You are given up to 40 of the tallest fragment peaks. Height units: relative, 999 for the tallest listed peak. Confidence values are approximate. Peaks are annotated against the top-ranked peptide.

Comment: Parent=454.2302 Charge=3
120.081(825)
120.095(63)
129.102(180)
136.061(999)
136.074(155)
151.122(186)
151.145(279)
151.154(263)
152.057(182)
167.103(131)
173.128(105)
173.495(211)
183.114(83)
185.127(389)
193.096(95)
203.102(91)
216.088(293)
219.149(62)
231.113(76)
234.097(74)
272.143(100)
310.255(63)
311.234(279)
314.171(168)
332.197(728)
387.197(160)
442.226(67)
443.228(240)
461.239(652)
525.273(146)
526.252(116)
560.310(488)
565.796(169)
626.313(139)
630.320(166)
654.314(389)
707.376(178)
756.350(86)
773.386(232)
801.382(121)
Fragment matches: 120.08 [immonium F] | 185.13 [y1] | 203.10 [a2] | 272.14 [y4-NH3^2] | 332.20 [y2] | 443.23 [y3-H2O] | 461.24 [y3] | 526.25 [b4] | 560.31 [y4] | 565.80 [y8^2] | 626.31 [a5] | 630.32 [y9^2] | 654.31 [b5] | 707.38 [y5] | 773.39 [a6] | 801.38 [b6]
Shortlist:
1. TER(+10)EQFVEFR(+10) (prob. 99%)
PTMs: a heavy SILAC label on R3 and a heavy SILAC label on R10; Theoretical neutral mass: 1359.6686 Da; Source protein: Calumenin (CALU, O43852); Measured neutral mass: 1359.669 Da

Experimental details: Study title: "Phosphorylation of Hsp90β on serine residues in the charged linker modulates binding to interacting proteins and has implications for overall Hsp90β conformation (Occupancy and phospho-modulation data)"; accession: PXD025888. Organism(s): Homo sapiens. Data were collected on Orbitrap Fusion.